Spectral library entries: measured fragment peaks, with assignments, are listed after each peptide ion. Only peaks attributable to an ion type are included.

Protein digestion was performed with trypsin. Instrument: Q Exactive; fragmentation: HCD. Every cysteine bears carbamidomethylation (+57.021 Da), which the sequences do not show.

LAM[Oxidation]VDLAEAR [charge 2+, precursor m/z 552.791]
mz[84.045]=146 = Imm-E-18
mz[86.097]=999 = Imm-L/I
mz[88.040]=85 = Imm-D
mz[102.055]=105 = Imm-E
mz[157.134]=98 = a2
mz[175.119]=292 = y1
mz[185.129]=97 = b2
mz[332.165]=87 = b3
mz[559.322]=73 = y5
mz[674.347]=195 = y6
mz[773.417]=155 = y7
Assignment confidence: 0.99

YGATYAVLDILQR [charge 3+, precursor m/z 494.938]
mz[136.076]=221 = Imm-Y
mz[175.119]=250 = y1
mz[185.165]=54 = internal VL-28
mz[201.124]=183 = internal LD-28
mz[213.160]=40 = internal VL
mz[221.091]=45 = b2
mz[229.118]=205 = internal LD
mz[235.108]=55 = internal YA
mz[237.124]=29 = internal TY-28
mz[242.150]=35 = internal LQ
mz[265.118]=29 = internal TY
mz[286.152]=65 = y2-17
mz[292.128]=48 = b3
mz[303.177]=205 = y2
mz[318.145]=44 = internal ATY-18
mz[328.186]=33 = internal VLD
mz[336.156]=94 = internal ATY
mz[342.202]=35 = internal LDI
mz[375.166]=112 = b4-18
mz[393.176]=64 = b4
mz[399.235]=38 = y3-17
mz[416.262]=494 = y3
mz[528.243]=33 = a5
mz[529.346]=465 = y4
mz[538.230]=85 = b5-18
mz[556.240]=57 = b5
mz[609.267]=229 = b6-18
mz[644.373]=999 = y5
mz[698.354]=45 = a7
mz[708.335]=111 = b7-18
mz[726.346]=107 = b7
mz[757.456]=517 = y6
mz[856.528]=60 = y7
mz[954.450]=38 = b9
Assignment confidence: 0.99

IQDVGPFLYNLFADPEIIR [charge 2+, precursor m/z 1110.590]
mz[175.119]=79 = y1
mz[217.134]=26 = internal PF-28
mz[225.123]=41 = b2-17
mz[242.150]=207 = b2
mz[244.093]=93 = internal QD
mz[245.129]=36 = internal PF
mz[272.124]=24 = internal DVG
mz[288.203]=59 = y2
mz[302.150]=44 = internal GPF
mz[340.150]=23 = b3-17
mz[343.162]=53 = internal QDV
mz[357.177]=454 = b3
mz[358.214]=32 = internal PFL
mz[400.183]=39 = internal QDVG
mz[401.287]=48 = y3
mz[415.237]=35 = internal GPFL
mz[428.250]=107 = a4
mz[456.246]=79 = b4
mz[485.274]=27 = a5
mz[513.266]=59 = b5
mz[627.382]=999 = y5
mz[729.395]=18 = a7
mz[739.378]=29 = b7-18
mz[740.368]=37 = b7-17
mz[742.410]=167 = y6
mz[748.406]=23 = internal PFLYNL
mz[757.387]=45 = b7
mz[813.447]=189 = y7
mz[842.479]=20 = a8
mz[852.461]=23 = b8-18
mz[854.460]=76 = y14^2+
mz[870.472]=59 = b8
mz[882.971]=42 = y15^2+
mz[932.508]=21 = y16^2+
mz[960.516]=314 = y8
mz[1033.533]=31 = b9
mz[1073.600]=122 = y9
mz[1130.555]=23 = b10-17
mz[1147.579]=17 = b10
mz[1187.642]=278 = y10
mz[1260.659]=31 = b11
mz[1350.706]=371 = y11
mz[1463.789]=130 = y12
mz[1610.861]=30 = y13
mz[1707.912]=211 = y14
mz[1764.933]=342 = y15
mz[1864.006]=33 = y16
mz[1979.040]=75 = y17
Assignment confidence: 0.99

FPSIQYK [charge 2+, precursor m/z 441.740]
mz[70.066]=783 = Imm-P
mz[84.045]=47 = Imm-Q-17
mz[84.082]=244 = Imm-K-17
mz[86.097]=999 = Imm-L/I
mz[101.071]=54 = Imm-Q
mz[120.081]=875 = Imm-F
mz[129.102]=269 = y1-18
mz[130.086]=89 = y1-17
mz[136.076]=91 = Imm-Y
mz[147.113]=139 = y1
mz[157.097]=35 = internal PS-28
mz[173.129]=35 = internal SI-28
mz[185.092]=72 = internal PS
mz[201.124]=44 = internal SI
mz[217.134]=141 = a2
mz[242.150]=34 = internal IQ
mz[245.129]=79 = b2
mz[310.176]=79 = y2
mz[329.183]=45 = internal SIQ
mz[368.206]=922 = y6^2+
mz[420.224]=37 = y3-18
mz[421.212]=42 = y3-17
mz[438.233]=57 = y3
mz[551.320]=64 = y4
mz[638.352]=361 = y5
mz[735.403]=218 = y6
Assignment confidence: 0.99

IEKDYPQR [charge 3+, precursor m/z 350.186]
mz[84.045]=33 = Imm-E-18
mz[84.081]=108 = Imm-K-17
mz[86.097]=999 = Imm-L/I
mz[101.072]=35 = Imm-Q
mz[102.055]=26 = Imm-E
mz[136.076]=70 = Imm-Y
mz[175.119]=146 = y1
mz[200.619]=74 = y3^2+
mz[215.138]=47 = a2
mz[226.118]=19 = internal PQ
mz[243.135]=26 = b2
mz[286.150]=34 = y2-17
mz[303.178]=94 = y2
mz[355.161]=74 = internal EKD-18
mz[373.169]=29 = internal EKD
mz[383.202]=31 = y3-17
mz[395.199]=43 = y6-17^2+
mz[400.230]=379 = y3
mz[403.712]=69 = y6^2+
mz[459.227]=161 = y7-18^2+
mz[468.233]=67 = y7^2+
mz[486.255]=21 = b4
mz[563.294]=145 = y4
mz[678.321]=203 = y5
Assignment confidence: 0.99

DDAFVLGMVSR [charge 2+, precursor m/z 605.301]
mz[86.097]=270 = Imm-L/I
mz[88.040]=24 = a1
mz[120.081]=299 = Imm-F
mz[159.113]=32 = internal VS-28
mz[175.119]=144 = y1
mz[187.072]=27 = internal DA
mz[187.108]=26 = internal VS
mz[191.118]=56 = internal AF-28
mz[203.066]=59 = a2
mz[219.113]=82 = internal AF
mz[219.149]=66 = internal FV-28
mz[231.061]=407 = b2
mz[245.125]=34 = y2-17
mz[247.144]=45 = internal FV
mz[262.151]=69 = y2
mz[274.103]=108 = a3
mz[284.088]=27 = b3-18
mz[302.098]=857 = b3
mz[318.181]=51 = internal AFV
mz[334.140]=52 = internal DAF
mz[344.193]=22 = y3-17
mz[361.220]=70 = y3
mz[421.172]=100 = a4
mz[431.153]=32 = b4-18
mz[433.209]=22 = internal DAFV
mz[449.167]=341 = b4
mz[492.260]=73 = y4
mz[520.240]=31 = a5
mz[530.227]=25 = b5-18
mz[548.235]=108 = b5
mz[549.282]=817 = y5
mz[644.354]=37 = y6-18
mz[662.365]=999 = y6
mz[761.434]=651 = y7
mz[908.501]=263 = y8
mz[979.540]=61 = y9
Assignment confidence: 0.99